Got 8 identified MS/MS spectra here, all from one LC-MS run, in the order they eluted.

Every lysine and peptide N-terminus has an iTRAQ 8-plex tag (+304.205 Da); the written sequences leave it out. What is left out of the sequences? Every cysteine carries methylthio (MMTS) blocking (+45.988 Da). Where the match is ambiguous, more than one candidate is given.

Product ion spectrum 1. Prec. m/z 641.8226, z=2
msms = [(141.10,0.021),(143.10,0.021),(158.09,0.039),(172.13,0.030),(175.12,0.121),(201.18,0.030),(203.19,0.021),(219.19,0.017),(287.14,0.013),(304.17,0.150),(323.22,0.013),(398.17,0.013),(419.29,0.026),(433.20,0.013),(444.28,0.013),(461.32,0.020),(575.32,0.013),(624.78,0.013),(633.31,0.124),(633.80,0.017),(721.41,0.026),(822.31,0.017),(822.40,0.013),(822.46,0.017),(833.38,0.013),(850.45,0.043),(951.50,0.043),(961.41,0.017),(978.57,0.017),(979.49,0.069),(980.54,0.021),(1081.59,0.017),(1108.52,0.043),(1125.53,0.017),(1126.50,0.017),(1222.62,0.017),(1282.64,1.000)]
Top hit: RMEEEER
Assignment confidence: confident
Other possibilities: none in contention
Formula: C44[13C]7H87N16[15N]O19S | Intensity explained: 32% | Protein match: Plectin (PLEC, Q15149) | Neutral mass: 1281.631 Da
Fragment ions: 158.09 -> y1-NH3 | 175.12 -> y1 | 287.14 -> y2-NH3 | 304.17 -> y2 | 433.20 -> y3 | 461.32 -> b1 | 575.32 -> b2-NH3 | 633.31 -> precursor-NH3(2+) | 721.41 -> b3 | 850.45 -> b4 | 979.49 -> b5 | 1108.52 -> b6

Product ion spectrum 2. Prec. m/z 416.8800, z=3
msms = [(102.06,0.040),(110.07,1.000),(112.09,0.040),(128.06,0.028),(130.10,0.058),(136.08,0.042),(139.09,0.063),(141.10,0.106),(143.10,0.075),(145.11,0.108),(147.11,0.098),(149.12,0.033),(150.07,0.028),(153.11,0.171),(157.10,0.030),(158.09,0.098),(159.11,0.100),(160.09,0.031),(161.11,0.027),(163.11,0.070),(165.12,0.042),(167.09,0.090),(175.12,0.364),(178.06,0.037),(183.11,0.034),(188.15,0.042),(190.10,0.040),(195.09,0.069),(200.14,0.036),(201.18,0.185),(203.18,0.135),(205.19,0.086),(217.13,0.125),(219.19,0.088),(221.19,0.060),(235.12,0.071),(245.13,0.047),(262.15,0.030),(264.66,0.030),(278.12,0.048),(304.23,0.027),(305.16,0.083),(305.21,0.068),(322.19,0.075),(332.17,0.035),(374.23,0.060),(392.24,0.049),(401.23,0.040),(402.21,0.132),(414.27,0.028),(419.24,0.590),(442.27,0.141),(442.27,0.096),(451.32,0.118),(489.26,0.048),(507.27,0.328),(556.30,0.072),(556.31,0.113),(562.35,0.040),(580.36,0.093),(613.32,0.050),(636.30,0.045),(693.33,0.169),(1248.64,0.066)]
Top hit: SDEGHPFR
Assignment confidence: confident
Other possibilities: none in contention
Formula: C47[13C]7H81N16[15N]O17 | Intensity explained: 50% | Protein match: Reticulon-4 (RTN4, Q9NQC3) | Neutral mass: 1247.618 Da
Fragment ions: 110.07 -> immonium H | 112.09 -> immonium R-NH3 | 158.09 -> y1-NH3 | 175.12 -> y1 | 305.16 -> y2-NH3 | 305.21 -> tag ion | 322.19 -> y2 | 392.24 -> b1 | 401.23 -> y3-H2O | 402.21 -> y3-NH3 | 419.24 -> y3 | 489.26 -> b2-H2O | 507.27 -> b2 | 556.30 -> y4 | 613.32 -> y5 | 636.30 -> b3 | 693.33 -> b4

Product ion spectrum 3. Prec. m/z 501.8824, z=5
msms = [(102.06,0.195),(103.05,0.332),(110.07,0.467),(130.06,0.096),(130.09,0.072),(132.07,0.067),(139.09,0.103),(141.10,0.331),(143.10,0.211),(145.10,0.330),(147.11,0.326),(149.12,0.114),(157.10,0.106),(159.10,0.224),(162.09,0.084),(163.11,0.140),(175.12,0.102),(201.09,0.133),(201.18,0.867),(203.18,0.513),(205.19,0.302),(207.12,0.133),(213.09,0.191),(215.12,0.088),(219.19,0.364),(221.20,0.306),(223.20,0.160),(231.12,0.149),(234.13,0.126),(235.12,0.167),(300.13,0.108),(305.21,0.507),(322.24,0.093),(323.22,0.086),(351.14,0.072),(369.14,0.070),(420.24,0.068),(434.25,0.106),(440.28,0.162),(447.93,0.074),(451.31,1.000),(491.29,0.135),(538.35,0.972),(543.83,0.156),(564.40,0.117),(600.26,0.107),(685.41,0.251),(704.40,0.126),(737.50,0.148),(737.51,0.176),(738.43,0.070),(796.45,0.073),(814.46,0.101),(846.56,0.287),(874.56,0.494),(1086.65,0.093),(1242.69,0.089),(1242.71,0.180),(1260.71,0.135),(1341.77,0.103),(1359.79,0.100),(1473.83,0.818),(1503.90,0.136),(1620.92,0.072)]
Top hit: KHPDSSVNFAEFSK
Assignment confidence: confident
Other possibilities: none in contention
Formula: C92[13C]21H177N28[15N]3O32 | Intensity explained: 40% | Protein match: High mobility group protein B2 (HMGB2, P26583) | Neutral mass: 2504.376 Da
Fragment ions: 102.06 -> immonium E | 110.07 -> immonium H | 434.25 -> y5-H2O(2+) | 451.31 -> y1 | 538.35 -> y2 | 543.83 -> b4(2+) | 600.26 -> internal-PDSSVN | 685.41 -> y3 | 737.51 -> b1 | 796.45 -> y4-H2O | 814.46 -> y4 | 874.56 -> b2 | 1086.65 -> b4 | 1242.71 -> b6-H2O | 1260.71 -> b6 | 1341.77 -> b7-H2O | 1359.79 -> b7 | 1473.83 -> b8 | 1620.92 -> b9

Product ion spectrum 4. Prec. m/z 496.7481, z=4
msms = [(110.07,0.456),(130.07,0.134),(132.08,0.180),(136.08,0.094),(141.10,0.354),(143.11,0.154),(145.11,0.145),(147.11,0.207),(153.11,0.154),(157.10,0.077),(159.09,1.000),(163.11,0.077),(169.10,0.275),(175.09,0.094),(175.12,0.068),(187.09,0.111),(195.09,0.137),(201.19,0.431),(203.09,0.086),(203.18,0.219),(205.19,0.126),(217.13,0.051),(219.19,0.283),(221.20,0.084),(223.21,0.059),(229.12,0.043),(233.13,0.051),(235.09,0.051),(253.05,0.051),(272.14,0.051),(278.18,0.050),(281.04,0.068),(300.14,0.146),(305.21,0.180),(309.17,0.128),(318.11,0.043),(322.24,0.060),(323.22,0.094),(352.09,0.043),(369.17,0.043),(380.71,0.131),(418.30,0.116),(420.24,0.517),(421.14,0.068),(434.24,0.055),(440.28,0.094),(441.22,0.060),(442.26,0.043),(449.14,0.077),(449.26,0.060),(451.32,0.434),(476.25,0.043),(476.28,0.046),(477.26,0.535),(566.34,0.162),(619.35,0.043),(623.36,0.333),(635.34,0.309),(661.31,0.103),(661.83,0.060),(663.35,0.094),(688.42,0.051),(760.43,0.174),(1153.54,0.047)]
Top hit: DGWPAMCIHGDK
Assignment confidence: confident
Other possibilities: none in contention
Formula: C72[13C]14H134N22[15N]2O23S3 | Intensity explained: 50% | Protein match: Probable ATP-dependent RNA helicase DDX17 (DDX17, Q92841) | Neutral mass: 1982.963 Da
Fragment ions: 110.07 -> immonium H | 159.09 -> immonium W | 175.09 -> internal-AM-CO | 195.09 -> internal-HG | 203.09 -> internal-AM | 281.04 -> internal-MC | 305.21 -> tag ion | 380.71 -> y4(2+) | 420.24 -> b1 | 441.22 -> y9(3+) | 449.26 -> a2 | 451.32 -> y1 | 477.26 -> b2 | 566.34 -> y2 | 623.36 -> y3 | 635.34 -> a3 | 663.35 -> b3 | 760.43 -> y4 | 1153.54 -> y7

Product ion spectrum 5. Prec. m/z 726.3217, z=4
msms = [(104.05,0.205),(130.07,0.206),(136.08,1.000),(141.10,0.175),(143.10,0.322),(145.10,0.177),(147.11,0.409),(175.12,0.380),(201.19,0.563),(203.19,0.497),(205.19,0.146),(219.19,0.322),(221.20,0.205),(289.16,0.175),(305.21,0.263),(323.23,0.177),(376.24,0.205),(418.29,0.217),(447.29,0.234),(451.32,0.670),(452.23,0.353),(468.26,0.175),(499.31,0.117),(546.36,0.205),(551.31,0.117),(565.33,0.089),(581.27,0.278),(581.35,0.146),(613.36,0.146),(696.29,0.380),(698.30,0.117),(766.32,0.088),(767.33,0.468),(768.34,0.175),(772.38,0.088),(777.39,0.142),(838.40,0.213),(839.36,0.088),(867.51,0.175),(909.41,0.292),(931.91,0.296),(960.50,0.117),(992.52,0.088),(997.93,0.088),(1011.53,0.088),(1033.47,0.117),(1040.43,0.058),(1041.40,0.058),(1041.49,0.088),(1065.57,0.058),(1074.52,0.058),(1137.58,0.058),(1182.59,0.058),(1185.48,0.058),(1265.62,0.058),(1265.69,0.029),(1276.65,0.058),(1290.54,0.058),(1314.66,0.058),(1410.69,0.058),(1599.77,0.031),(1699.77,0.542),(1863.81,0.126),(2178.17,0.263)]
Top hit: ELDDYREESEEYMAAADEYNR
Assignment confidence: probable
Other possibilities: none in contention
Formula: C115[13C]7H180N31[15N]O48S | Intensity explained: 35% | Protein match: Occludin (OCLN, Q16625) | Neutral mass: 2901.258 Da
Fragment ions: 104.05 -> immonium M | 136.08 -> immonium Y | 289.16 -> y2 | 305.21 -> tag ion | 452.23 -> y3 | 581.27 -> y4 | 696.29 -> y5 | 767.33 -> y6 | 777.39 -> b4 | 909.41 -> y8 | 931.91 -> b12(2+) | 1040.43 -> y9 | 1185.48 -> y10-H2O | 1699.77 -> b11

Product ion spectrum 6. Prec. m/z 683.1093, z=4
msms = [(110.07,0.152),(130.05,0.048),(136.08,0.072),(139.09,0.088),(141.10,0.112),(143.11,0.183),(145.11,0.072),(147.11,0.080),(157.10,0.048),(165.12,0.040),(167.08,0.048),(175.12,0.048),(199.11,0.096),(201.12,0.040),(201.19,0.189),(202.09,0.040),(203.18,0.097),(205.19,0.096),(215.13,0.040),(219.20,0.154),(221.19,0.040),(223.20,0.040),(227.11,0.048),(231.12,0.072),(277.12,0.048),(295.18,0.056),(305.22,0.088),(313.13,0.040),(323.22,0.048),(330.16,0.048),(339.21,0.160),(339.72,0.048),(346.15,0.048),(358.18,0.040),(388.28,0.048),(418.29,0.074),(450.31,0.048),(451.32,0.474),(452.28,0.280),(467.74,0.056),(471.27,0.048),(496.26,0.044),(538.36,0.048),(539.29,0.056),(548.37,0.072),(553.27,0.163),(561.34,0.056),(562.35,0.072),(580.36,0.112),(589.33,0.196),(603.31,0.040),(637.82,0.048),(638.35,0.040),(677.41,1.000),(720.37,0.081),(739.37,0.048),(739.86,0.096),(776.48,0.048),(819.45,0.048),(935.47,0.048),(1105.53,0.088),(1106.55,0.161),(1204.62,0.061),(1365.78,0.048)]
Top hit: FHMVDGNVSGEFTDLVPEK
Assignment confidence: confident
Other possibilities: none in contention
Formula: C108[13C]14H189N29[15N]2O37S | Intensity explained: 52% | Protein match: Activator of 90 kDa heat shock protein ATPase homolog 1 (AHSA1, O95433) | Neutral mass: 2728.408 Da
Fragment ions: 110.07 -> immonium H | 231.12 -> internal-MV | 295.18 -> b2(2+) | 339.21 -> y3(2+) | 451.32 -> y1 | 452.28 -> b1 | 467.74 -> b5(2+) | 496.26 -> b6(2+) | 553.27 -> b7(2+) | 561.34 -> a2 | 562.35 -> y2-H2O | 580.36 -> y2 | 589.33 -> b2 | 637.82 -> b9-NH3(2+) | 677.41 -> y3 | 739.37 -> b11(2+) | 776.48 -> y4 | 819.45 -> b4 | 1105.53 -> b7 | 1204.62 -> b8

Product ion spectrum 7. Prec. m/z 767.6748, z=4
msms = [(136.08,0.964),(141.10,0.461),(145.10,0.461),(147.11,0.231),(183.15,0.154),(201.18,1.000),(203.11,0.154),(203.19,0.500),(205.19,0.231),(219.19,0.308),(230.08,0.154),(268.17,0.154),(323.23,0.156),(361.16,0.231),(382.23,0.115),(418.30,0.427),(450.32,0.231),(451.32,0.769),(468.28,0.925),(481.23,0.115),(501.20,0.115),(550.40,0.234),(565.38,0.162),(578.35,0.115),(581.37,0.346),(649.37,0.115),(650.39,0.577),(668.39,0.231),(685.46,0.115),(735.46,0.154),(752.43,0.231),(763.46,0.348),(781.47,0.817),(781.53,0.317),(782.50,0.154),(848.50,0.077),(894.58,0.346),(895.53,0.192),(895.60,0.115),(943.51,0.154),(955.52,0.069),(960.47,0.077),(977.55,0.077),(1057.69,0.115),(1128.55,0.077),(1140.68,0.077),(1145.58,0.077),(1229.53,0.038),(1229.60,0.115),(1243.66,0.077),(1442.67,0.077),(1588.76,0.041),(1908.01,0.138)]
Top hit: YISLIYTNYEAGKDDYVK
Assignment confidence: confident
Other possibilities: none in contention
Formula: C121[13C]21H219N30[15N]3O41 | Intensity explained: 42% | Protein match: Glutathione S-transferase P (GSTP1, P09211) | Neutral mass: 3066.670 Da
Fragment ions: 136.08 -> immonium Y | 451.32 -> y1 | 468.28 -> b1 | 550.40 -> y2 | 581.37 -> b2 | 650.39 -> b3-H2O | 668.39 -> b3 | 752.43 -> y8(2+) | 763.46 -> b4-H2O | 781.47 -> b4 | 943.51 -> y5 | 955.52 -> y11(2+) | 1140.68 -> b7-H2O

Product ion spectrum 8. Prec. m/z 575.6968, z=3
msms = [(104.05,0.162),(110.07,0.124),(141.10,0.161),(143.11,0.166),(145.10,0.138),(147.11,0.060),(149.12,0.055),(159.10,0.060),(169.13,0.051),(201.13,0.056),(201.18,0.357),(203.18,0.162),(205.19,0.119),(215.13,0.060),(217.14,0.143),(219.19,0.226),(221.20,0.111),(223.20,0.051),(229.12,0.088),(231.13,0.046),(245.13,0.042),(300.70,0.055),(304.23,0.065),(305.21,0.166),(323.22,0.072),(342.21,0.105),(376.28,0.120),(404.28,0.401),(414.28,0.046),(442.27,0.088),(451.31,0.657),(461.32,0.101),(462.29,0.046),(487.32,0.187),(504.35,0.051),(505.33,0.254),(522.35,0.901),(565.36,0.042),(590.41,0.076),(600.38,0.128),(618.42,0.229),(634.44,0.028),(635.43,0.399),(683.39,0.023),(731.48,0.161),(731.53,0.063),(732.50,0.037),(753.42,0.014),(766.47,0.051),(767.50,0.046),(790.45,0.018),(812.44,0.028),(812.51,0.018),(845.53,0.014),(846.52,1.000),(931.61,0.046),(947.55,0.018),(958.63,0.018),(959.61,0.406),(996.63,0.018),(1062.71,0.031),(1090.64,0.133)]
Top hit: VTLLDLMIAK
Assignment confidence: confident
Other possibilities: none in contention
Formula: C65[13C]14H141N17[15N]2O20S | Intensity explained: 60% | Protein match: Ataxin-10 (ATXN10, Q9UBB4) | Neutral mass: 1724.069 Da
Fragment ions: 104.05 -> immonium M | 229.12 -> internal-LD | 305.21 -> tag ion | 376.28 -> a1 | 404.28 -> b1 | 451.31 -> y1 | 487.32 -> b2-H2O | 505.33 -> b2 | 522.35 -> y2 | 590.41 -> a3 | 618.42 -> b3 | 635.43 -> y3 | 766.47 -> y4 | 846.52 -> b5 | 931.61 -> a6 | 959.61 -> b6 | 1090.64 -> b7

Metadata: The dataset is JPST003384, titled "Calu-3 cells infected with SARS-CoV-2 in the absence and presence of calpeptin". Sample origin: Homo sapiens. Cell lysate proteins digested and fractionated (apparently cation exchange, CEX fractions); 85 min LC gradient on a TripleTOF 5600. Sample conditions: strain: Calu-3; material: cells. The digestion used trypsin. Instrument of acquisition: TripleTOF 5600.